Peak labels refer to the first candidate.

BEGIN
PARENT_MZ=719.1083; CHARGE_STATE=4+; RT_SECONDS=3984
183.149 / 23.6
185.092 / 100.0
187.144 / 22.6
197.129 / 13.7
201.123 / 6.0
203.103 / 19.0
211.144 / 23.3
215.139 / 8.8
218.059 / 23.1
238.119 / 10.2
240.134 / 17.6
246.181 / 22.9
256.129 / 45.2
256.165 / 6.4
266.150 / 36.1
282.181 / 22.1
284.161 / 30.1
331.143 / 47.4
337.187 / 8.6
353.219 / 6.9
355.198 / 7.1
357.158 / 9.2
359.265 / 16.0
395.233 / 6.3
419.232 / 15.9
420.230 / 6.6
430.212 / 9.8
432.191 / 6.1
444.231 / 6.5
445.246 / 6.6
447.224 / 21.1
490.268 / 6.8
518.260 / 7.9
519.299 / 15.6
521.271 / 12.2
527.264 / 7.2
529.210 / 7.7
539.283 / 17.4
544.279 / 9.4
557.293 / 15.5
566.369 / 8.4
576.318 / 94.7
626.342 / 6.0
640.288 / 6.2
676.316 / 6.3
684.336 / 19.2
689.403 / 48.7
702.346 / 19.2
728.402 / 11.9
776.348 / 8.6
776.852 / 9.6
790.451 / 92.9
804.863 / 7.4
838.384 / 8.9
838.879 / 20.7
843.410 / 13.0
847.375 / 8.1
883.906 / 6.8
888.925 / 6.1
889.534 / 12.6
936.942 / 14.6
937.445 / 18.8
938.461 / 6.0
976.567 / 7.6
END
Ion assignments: b2-H2O at 185.092, y5 at 576.318, y7 at 790.451, y6 at 689.403, int LGC[+57.0215] at 331.143, b3-H2O at 256.129, int PSV-H2O at 266.150, int PSV at 284.161, int PL-CO at 183.149, int PL at 211.144, int C[+57.0215]G at 218.059, y2 at 246.181, int TL-CO at 187.144, int PLA at 282.181, int PSVY at 447.224, y16++ at 838.879, b7-H2O at 702.346, b2 at 203.103, y18++ M+1 at 937.445, b6-H2O at 539.283, y3 at 359.265, y4 at 519.299, b6 at 557.293, y18++ at 936.942, int PV at 197.129, int GC[+57.0215]LV at 430.212, int PSVYP at 544.279, int PVC[+57.0215] at 357.158, int TL at 215.139, int APSV at 355.198, int YPLA at 445.246, int LGC[+57.0215]L at 444.231, int TLGC[+57.0215] at 432.191, int VT at 201.123
Putative peptide: TTAPSVYPLAPVC[+57.0215]GDTTGSSVTLGC[+57.0215]LVK, carrying a sodium ion in place of a proton (+21.982 Da) at an undetermined site
Conf.: 40%
Other contenders: none close
Precursor neutral mass: 2872.404 Da

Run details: enzyme=trypsin. Fragmentation: HCD; instrument: Q Exactive.